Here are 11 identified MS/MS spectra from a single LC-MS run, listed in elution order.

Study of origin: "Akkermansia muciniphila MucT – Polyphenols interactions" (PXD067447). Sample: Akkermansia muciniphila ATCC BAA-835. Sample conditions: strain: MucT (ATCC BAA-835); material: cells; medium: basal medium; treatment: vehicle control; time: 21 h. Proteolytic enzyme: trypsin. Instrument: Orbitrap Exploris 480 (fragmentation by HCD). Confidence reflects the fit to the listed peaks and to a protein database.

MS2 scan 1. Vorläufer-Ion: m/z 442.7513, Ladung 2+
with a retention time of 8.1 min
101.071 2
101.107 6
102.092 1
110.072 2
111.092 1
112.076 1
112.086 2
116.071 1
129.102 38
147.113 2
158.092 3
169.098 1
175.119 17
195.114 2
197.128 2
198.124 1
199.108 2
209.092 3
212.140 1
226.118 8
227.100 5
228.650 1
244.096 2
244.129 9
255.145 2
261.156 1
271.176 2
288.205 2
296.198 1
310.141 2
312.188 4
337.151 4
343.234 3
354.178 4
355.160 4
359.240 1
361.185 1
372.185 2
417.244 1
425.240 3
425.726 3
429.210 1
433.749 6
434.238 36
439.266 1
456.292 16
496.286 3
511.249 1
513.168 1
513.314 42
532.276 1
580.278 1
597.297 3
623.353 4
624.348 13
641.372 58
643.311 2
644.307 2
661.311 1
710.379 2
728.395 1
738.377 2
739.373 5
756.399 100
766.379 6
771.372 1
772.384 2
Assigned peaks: y1 +R (175.119); y2 +L (288.205); y3 +A (359.240); y4 +P (456.292); y4++ (228.650); y5 +G (513.314); y6 +Q (641.372); y7 +D (756.399); b2 +KD (244.129); b3 +Q (372.185); b4 +G (429.210); b6 +PA (597.297); b7 +L (710.379); y1-NH3 (158.092); y2-NH3 (271.176); y4-NH3 (439.266); y5-NH3 (496.286); y6-NH3 (624.348); y7-NH3 (739.373); b2-H2O (226.118); b2-NH3 (227.100); b3-H2O (354.178); b3-NH3 (355.160); b6-NH3 (580.278); a1 (101.107); p-H2O++ (433.749); p-NH3++ (434.238); internal-PA (169.098); immonium Q (101.071); immonium R-NH3 (112.086)
Top candidate: KDQGPALR (almost certain)
PTMs: none
Formula: C37H65N13O12
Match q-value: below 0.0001
Protein's organism: Akkermansia muciniphila
Order not fixed by the main ion series: none

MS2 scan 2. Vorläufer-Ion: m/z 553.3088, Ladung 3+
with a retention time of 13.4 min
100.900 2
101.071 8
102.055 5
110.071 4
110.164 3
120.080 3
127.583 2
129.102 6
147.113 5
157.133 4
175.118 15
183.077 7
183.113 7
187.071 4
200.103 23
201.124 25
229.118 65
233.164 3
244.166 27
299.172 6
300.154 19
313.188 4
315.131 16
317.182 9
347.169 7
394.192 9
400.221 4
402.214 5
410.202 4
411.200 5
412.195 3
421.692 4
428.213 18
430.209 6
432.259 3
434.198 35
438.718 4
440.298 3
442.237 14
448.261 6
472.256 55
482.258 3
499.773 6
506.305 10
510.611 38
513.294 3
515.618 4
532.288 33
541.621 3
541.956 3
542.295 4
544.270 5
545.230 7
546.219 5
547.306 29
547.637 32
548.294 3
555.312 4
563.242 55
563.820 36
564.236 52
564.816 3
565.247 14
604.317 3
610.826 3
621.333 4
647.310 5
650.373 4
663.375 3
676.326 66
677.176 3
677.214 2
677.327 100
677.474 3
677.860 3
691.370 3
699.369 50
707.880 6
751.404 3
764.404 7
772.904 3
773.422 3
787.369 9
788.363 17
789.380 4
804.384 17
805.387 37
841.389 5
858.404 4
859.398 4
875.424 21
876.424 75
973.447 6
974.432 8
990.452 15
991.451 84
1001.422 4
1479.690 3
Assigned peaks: y1 +K (147.113); y2 +P (244.166); y9++ (506.305); y10++ +D (563.820); y11++ +D (621.333); y13+++ +FR (515.618); b4 (532.288); b5 +D (647.310); b6++ +R (402.214); b11++ (650.373); b12++ +D (707.880); y1-H2O (129.102); y10-NH3++ (555.312); y13-NH3++ (764.404); b12-NH3++ (699.369); a2 (233.164); p-H2O+++ (547.306); p-NH3+++ (547.637); immonium F (120.080)
Top candidate: IFRDDRGGIIRDPK (almost certain)
PTMs: none
Formula: C72H120N24O21
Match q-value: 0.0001
Protein's organism: Akkermansia muciniphila
Order not fixed by the main ion series: F2-R3, G7-R11
Looks chimeric with: IDAQLESGDR (2+), giving y1 (175.118); b2 (229.118); b3 (300.154); y3 (347.169); b4 (428.213); y4 (434.198); y5 (563.242); y6 (676.326); y7 (804.384); y8 (875.424); y9 (990.452)

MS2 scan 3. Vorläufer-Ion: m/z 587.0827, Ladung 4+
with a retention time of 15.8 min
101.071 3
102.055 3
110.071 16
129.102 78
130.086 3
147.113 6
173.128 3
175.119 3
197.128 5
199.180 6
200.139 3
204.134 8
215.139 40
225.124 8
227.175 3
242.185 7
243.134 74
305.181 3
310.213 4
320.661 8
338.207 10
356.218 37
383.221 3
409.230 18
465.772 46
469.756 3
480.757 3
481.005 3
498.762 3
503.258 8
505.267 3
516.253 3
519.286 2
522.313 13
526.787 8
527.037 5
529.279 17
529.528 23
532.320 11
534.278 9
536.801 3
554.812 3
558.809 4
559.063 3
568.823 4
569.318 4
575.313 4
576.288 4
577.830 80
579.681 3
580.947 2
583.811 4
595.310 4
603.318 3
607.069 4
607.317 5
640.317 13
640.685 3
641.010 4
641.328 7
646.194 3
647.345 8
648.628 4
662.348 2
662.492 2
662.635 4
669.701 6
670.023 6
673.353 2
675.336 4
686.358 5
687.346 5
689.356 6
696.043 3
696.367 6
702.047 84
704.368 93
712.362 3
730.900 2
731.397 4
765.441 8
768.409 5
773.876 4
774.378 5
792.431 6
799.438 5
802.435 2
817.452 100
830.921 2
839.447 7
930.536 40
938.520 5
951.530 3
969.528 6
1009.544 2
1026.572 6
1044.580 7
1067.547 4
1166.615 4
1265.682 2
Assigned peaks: y1 +R (175.119); y5 (503.258); y6 +H (640.317); y6++ (320.661); y7 +K (768.409); y8 +A (839.447); y9 +V (938.520); y9++ (469.756); y11++ +AV (554.812); y18+++ (640.685); y19+++ +S (669.701); y20+++ +P (702.047); y20++++ (526.787); y21++++ +K (558.809); b2 +LK (242.185); y18-H2O++ (951.530); immonium Q (101.071); immonium E (102.055); immonium H (110.071); y20++++ M+1 (527.037); y21++++ M+1 (559.063)
Top candidate: LKPSILRDGQEAVVAKHGEAAR (almost certain)
PTMs: none
Formula: C101H173N33O31
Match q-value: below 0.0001
Protein's organism: Akkermansia muciniphila
Order not fixed by the main ion series: I5-E11, A12-V13, G18-A21
Looks chimeric with: ELIIGDRATGK (2+), giving y1 (147.113); y2 (204.134); b2 (243.134); y3 (305.181); b3 (356.218); y5 (532.320); y6 (647.345); y7 (704.368); y8 (817.452); y9 (930.536)

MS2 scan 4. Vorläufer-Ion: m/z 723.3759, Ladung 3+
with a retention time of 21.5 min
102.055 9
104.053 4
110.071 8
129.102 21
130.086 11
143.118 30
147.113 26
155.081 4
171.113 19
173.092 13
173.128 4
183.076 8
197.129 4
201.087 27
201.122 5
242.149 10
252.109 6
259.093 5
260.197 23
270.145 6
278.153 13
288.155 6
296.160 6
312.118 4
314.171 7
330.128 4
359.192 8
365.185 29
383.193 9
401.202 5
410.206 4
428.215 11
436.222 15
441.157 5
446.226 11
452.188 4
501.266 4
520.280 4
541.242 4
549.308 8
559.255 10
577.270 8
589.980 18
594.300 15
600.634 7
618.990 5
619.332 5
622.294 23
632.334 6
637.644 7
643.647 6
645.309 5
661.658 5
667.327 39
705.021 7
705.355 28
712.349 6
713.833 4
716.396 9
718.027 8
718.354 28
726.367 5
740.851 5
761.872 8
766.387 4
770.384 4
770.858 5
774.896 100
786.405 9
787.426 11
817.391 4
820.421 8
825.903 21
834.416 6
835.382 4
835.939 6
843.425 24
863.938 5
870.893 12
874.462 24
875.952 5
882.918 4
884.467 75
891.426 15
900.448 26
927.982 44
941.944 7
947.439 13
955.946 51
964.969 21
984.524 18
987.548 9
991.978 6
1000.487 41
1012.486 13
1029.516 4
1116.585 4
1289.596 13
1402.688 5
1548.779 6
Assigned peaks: y1 +K (147.113); y5 (632.334); y13++ (786.405); y14++ +V (835.939); y15++ +P (884.467); y16++ +S (927.982); y16+++ (618.990); y17++ +L (984.524); b2 +EA (201.087); b3 +L (314.171); b4 +S (401.202); b7 +PVE (726.367); y1-H2O (129.102); y1-NH3 (130.086); y15-NH3++ (875.952); b2-H2O (183.076); b3-H2O (296.160); b4-H2O (383.193); a1 (102.055); a2 (173.092)
Top candidate: EALSPVEPREITVDEEARK (highly likely)
PTMs: none
Formula: C92H154N26O34
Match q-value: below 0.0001
Protein's organism: Akkermansia muciniphila
Order not fixed by the main ion series: E1-A2, P8-D14, E15-R18
Looks chimeric with: EAEELSAAQEVAAK (2+), giving b3 (330.128); y7 (716.396); y8 (787.426); y9 (874.462); y10 (987.548); y11 (1116.585)

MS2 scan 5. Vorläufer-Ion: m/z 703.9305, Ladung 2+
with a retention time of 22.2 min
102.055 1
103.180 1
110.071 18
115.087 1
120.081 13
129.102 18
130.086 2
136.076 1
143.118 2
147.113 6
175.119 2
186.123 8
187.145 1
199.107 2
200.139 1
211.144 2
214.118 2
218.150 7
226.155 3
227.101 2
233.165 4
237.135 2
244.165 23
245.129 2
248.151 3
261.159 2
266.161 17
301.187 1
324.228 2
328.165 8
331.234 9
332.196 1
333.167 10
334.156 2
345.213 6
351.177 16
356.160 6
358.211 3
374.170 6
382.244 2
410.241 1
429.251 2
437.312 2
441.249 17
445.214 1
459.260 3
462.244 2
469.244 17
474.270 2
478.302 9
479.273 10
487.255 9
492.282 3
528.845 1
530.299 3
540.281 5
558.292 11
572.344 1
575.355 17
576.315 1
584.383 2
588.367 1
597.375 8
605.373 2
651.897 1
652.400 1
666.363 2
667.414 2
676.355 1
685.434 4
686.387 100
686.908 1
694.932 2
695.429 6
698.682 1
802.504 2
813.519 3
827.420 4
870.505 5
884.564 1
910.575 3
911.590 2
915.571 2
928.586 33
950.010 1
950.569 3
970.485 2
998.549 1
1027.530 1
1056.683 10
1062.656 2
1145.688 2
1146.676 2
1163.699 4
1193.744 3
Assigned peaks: y1 +K (147.113); y2 +P (244.165); y3 +T (345.213); y4 +F (492.282); y5 +I (605.373); y8 +PLI (928.586); y9 +K (1056.683); y9++ (528.845); y10 +H (1193.744); y10++ (597.375); b2 +NV (214.118); b3 +H (351.177); b4 +K (479.273); b7 +PLI (802.504); b8 +I (915.571); b9 +F (1062.656); b10 +T (1163.699); y1-H2O (129.102); y1-NH3 (130.086); y2-H2O (226.155); y4-H2O (474.270); y7-H2O (813.519); y8-H2O (910.575); y10-H2O++ (588.367); b3-H2O (333.167); b3-NH3 (334.156); b4-NH3 (462.244); b10-H2O (1145.688); b10-NH3 (1146.676); a2 (186.123); p-H2O++ (694.932); internal-PLI (324.228); internal-PLII (437.312); internal-IFTP (459.260); internal-PLIIF (584.383); internal-PLIIFT (685.434); immonium H (110.071); immonium F (120.081)
Top candidate: NVHKPLIIFTPK (almost certain)
PTMs: none
Formula: C68H111N17O15
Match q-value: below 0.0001
Protein's organism: Akkermansia muciniphila
Order not fixed by the main ion series: N1-V2, P5-I7

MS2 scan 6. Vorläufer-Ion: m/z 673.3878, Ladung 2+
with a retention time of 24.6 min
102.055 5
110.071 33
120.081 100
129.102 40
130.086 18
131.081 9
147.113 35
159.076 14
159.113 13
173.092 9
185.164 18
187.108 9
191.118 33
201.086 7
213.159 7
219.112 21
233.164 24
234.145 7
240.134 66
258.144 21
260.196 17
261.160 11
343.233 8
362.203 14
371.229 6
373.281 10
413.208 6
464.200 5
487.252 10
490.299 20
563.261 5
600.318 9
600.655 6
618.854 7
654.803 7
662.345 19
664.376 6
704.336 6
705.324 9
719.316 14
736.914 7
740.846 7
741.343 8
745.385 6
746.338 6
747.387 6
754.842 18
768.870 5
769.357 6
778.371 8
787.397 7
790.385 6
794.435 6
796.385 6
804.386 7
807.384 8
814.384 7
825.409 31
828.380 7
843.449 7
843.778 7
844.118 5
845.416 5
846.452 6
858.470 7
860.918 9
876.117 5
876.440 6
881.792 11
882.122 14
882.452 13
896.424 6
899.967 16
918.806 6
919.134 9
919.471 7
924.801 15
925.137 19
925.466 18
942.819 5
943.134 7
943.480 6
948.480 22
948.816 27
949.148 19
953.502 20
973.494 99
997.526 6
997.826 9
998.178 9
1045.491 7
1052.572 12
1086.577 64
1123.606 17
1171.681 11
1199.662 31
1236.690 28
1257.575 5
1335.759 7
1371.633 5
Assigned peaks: y1 +K (147.113); y2 +I (260.196); y3 +L (373.281); b2 +SV (187.108); b7 (745.385); b8 +L (858.470); b9 +D (973.494); b9++ (487.252); b10 +L (1086.577); b11 +I (1199.662); y1-H2O (129.102); y1-NH3 (130.086); a2 (159.113); p-H2O++ (664.376); immonium E (102.055)
Top candidate: SVTRTEALDLIK (almost certain)
PTMs: none
Formula: C58H104N16O20
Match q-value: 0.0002
Protein's organism: Akkermansia muciniphila
Order not fixed by the main ion series: S1-V2, T3-A7
Looks chimeric with: ASVIFAEDTSRLNGTPDNHVLAVKYGDKGASK (5+), giving b2 (159.076); y2 (234.145); b3 (258.144); y4 (362.203); b4 (371.229); y5 (490.299); y7 (662.345); y8 (825.409); y9 (953.502); y10 (1052.572); y11 (1123.606); y12 (1236.690); y13 (1335.759)

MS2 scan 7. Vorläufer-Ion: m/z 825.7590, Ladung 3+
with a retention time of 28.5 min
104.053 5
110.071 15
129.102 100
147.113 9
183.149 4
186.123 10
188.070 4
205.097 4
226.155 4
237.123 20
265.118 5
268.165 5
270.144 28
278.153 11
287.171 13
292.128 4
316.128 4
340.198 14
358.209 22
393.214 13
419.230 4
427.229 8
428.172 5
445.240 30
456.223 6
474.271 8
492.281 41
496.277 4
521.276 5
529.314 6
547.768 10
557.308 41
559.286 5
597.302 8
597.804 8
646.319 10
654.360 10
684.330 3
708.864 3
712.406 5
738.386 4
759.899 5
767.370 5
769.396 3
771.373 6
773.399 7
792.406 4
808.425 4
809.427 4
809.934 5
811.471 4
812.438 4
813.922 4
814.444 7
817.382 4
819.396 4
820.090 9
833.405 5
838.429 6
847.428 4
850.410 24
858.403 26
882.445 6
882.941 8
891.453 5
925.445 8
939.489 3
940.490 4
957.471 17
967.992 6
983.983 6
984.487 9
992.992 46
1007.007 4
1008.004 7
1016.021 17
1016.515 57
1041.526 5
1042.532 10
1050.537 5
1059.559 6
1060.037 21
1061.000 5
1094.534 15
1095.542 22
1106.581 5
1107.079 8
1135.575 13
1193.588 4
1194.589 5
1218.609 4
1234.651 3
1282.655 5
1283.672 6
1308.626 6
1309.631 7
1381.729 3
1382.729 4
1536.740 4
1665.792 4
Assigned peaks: y1 +K (147.113); y2 +M (278.153); y5 +GSV (521.276); y7 +SY (771.373); y8 +S (858.403); y9 +V (957.471); y10 +H (1094.534); y10++ (547.768); y11 +V (1193.588); y11++ (597.302); y12 +D (1308.626); y19++ (1016.021); b3 +TGK (287.171); b4 +A (358.209); b5 +S (445.240); b9 (811.471); b13 (1282.655); b14 +V (1381.729); b15++ +H (759.899); b16++ +V (809.427); y1-H2O (129.102); y19-H2O++ (1007.007); b3-NH3 (270.144); b4-H2O (340.198); b5-H2O (427.229); internal-PGL (268.165); internal-PGLVE (496.277); immonium M (104.053); immonium H (110.071); y11++ M+1 (597.804); b16++ M+1 (809.934); y11 M+1 (1194.589); y12 M+1 (1309.631); b14 M+1 (1382.729)
Top candidate: TGKASPGLVENLDVHVSSYGSVMK (almost certain)
PTMs: none
Formula: C107H175N29O36S
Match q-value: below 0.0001
Protein's organism: Akkermansia muciniphila
Order not fixed by the main ion series: T1-K3, P6-V9, E10-L12, S18-Y19, G20-V22

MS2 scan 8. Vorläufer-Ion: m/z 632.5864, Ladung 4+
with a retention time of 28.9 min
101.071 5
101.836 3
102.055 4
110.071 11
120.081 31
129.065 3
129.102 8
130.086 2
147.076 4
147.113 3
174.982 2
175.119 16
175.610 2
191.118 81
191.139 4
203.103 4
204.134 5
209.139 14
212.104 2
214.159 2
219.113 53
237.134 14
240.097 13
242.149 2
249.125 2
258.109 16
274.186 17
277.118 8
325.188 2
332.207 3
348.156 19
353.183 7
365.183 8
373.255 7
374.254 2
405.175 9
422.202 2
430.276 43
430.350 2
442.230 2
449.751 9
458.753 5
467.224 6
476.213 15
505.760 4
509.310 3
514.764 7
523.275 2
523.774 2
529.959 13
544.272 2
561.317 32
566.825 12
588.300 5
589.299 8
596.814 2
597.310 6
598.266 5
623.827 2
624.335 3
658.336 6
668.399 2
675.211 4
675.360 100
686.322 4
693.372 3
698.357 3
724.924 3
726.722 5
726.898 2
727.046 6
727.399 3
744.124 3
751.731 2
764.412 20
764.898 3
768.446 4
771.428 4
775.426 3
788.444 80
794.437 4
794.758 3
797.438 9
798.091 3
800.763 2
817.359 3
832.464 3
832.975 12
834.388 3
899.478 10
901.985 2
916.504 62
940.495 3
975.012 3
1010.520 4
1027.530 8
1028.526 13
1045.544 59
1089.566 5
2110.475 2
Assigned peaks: y1 +K (147.113); y2 +G (204.134); y10++ (509.310); y11++ +D (566.825); y12++ +D (624.335); y15++ +SRP (794.437); y15+++ (529.959); y18++ +FVD (975.012); y20++ +TQ (1089.566); y20+++ (726.722); y21+++ +I (764.412); y22+++ +V (797.438); b2 +HV (237.134); b3++ +I (175.610); b8 (940.495); b9 +S (1027.530); b12++ +RPD (698.357); b20+++ (751.731); y1-H2O (129.102); y1-NH3 (130.086); b3-H2O (332.207); b5-H2O (561.317); b9-NH3++ (505.760); a2 (209.139); immonium Q (101.071); immonium H (110.071); immonium F (120.081)
Top candidate: HVITQFVDSRPDDRIGIVGFAGK (highly likely)
PTMs: none
Formula: C113H179N33O33
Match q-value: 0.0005
Protein's organism: Akkermansia muciniphila
Order not fixed by the main ion series: T4-Q5, F6-D8, R10-P11, R14-F20

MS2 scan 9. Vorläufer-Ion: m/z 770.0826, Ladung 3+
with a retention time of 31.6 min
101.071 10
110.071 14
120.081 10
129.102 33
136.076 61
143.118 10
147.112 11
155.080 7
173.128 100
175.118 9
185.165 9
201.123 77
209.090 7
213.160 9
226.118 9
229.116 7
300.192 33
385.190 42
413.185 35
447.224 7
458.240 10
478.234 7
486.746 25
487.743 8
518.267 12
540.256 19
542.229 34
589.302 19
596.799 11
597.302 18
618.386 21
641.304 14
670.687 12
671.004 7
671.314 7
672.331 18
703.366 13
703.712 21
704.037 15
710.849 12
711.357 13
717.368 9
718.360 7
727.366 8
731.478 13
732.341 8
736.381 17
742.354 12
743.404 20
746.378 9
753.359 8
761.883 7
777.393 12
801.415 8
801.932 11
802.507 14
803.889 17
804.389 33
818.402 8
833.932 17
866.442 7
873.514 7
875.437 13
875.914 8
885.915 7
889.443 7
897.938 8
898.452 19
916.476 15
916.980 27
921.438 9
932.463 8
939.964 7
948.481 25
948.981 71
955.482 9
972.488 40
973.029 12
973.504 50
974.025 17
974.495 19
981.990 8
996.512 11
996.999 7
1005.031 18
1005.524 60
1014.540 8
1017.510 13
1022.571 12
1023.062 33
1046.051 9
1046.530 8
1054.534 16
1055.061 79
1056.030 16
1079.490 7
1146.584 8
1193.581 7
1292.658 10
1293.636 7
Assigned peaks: y1 +K (147.112); y8 (732.341); y10 +ER (1017.510); y12 +FK (1292.658); y13++ +I (703.366); y16++ +ELM(+15.99) (897.938); y17++ +T (948.481); y18++ +L (1005.031); b2 +TV (201.123); b3 +V (300.192); y1-H2O (129.102); y16-NH3++ (889.443); y17-CH4SO++ (916.476); y17-NH3++ (939.964); y18-NH3++ (996.512); y19-NH3++ (1046.051); a2 (173.128); internal-PGA (226.118); immonium F (120.081); y17-CH4SO++ M+1 (916.980)
Top candidate: TVVLTELM(+15.99)IFKERPGAASSDK (highly likely)
PTMs: oxidation on M8
Formula: C101H170N26O33S
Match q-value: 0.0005
Protein's organism: Akkermansia muciniphila
Order not fixed by the main ion series: T1-V2, E6-M8, F10-K11, E12-R13, P14-D20
Looks chimeric with: AFVHLHDMQLIDADYAYTPGTQAASNAR (4+), giving y1 (175.118); y5 (518.267); y6 (589.302); y7 (717.368); y9 (875.437); y10 (972.488)

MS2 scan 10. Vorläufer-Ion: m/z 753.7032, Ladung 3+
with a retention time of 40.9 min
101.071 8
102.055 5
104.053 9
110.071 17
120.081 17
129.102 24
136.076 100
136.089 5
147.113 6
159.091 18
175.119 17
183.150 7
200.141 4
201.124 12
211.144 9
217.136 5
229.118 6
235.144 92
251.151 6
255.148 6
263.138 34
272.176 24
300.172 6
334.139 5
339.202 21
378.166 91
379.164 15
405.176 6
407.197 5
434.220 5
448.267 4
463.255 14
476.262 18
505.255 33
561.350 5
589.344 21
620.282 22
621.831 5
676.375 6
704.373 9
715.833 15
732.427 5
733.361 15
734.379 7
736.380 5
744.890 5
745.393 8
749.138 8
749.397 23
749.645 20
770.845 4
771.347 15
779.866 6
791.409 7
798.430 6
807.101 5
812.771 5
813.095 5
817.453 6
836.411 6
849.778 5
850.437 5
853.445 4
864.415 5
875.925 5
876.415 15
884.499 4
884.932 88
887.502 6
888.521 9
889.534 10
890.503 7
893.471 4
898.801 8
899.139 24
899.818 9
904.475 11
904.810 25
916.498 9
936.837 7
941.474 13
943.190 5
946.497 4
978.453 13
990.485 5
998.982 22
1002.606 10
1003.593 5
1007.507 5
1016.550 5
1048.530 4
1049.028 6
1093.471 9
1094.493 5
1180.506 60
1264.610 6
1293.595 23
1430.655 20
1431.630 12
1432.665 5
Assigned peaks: y1 +R (175.119); y3 +MQ (434.220); y4 +A (505.255); y5 +D (620.282); y6 +L (733.361); y7 +M (864.415); y8 +N (978.453); y9 +D (1093.471); y10 +S (1180.506); y11 +I (1293.595); y12 +H (1430.655); y12++ (715.833); y13++ +Q (779.866); y14++ +L (836.411); y15++ +P (884.932); y16++ +I (941.474); y17++ +D (998.982); y18++ +V (1048.530); b2 +YV (263.138); b3 +D (378.166); y13-H2O++ (770.845); y13-NH3++ (771.347); y15-H2O++ (875.925); y15-NH3++ (876.415); y17-NH3++ (990.485); b11-NH3 (1264.610); a2 (235.144); internal-IP-CO (183.150); internal-IS (201.124); internal-IP (211.144); internal-DI (229.118); internal-HI (251.151); internal-PLQ (339.202); internal-PLQH (476.262); internal-PLQHI (589.344); internal-PLQHIS (676.375); immonium Q (101.071); immonium M (104.053); immonium H (110.071); immonium Y (136.076); y18++ M+1 (1049.028)
Top candidate: YVDIPLQHISDNMLDAMQR (almost certain)
PTMs: none
Formula: C97H155N27O31S2
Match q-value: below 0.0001
Protein's organism: Akkermansia muciniphila
Order not fixed by the main ion series: M17-Q18

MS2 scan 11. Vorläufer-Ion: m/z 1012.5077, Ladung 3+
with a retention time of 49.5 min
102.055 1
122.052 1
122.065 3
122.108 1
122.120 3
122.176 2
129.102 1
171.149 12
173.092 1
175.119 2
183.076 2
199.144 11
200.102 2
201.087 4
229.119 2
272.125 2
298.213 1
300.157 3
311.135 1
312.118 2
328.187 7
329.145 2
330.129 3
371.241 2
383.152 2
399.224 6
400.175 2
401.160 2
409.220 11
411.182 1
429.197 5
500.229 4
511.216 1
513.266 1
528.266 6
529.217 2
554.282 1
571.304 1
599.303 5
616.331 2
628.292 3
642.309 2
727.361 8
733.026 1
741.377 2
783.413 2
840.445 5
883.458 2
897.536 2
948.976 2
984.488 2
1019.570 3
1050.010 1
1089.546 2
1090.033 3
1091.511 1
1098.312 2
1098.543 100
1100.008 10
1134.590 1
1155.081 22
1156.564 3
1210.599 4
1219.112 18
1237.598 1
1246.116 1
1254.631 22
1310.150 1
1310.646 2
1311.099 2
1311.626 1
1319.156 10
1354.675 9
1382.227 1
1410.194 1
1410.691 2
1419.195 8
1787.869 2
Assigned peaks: y1 +R (175.119); y3 +YA (409.220); y14++ (783.413); y16++ +AE (883.458); y17++ +M (948.976); y18++ +A (984.488); y19++ +M (1050.010); y20++ +P (1098.543); y21++ +I (1155.081); y22++ +Q (1219.112); y23++ +A (1254.631); y24++ +E (1319.156); y25++ +A (1354.675); y26++ +E (1419.195); b2 +VV (199.144); b3 +E (328.187); b4 +A (399.224); b5 +E (528.266); b6 +A (599.303); b7 +Q (727.361); b8 +I (840.445); y20-H2O++ (1089.546); y20-NH3++ (1090.033); y22-NH3++ (1210.599); y23-NH3++ (1246.116); y24-H2O++ (1310.150); y24-NH3++ (1310.646); y26-H2O++ (1410.194); y26-NH3++ (1410.691); a2 (171.149); internal-EA-CO (173.092); internal-EA-H2O (183.076); internal-AQ (200.102); internal-EA (201.087); internal-VE (229.119); internal-AEA (272.125); internal-VEA (300.157); internal-EAQ-H2O (311.135); internal-EAE-H2O (312.118); internal-EAQ (329.145); internal-EAE (330.129); internal-VEAE (429.197); immonium E (102.055)
Top candidate: VVEAEAQIPMAMAEAFRNGNLGVLDYAR (almost certain)
PTMs: none
Formula: C132H211N37O41S2
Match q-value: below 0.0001
Protein's organism: Akkermansia muciniphila
Order not fixed by the main ion series: A13-E14, A15-D25, Y26-A27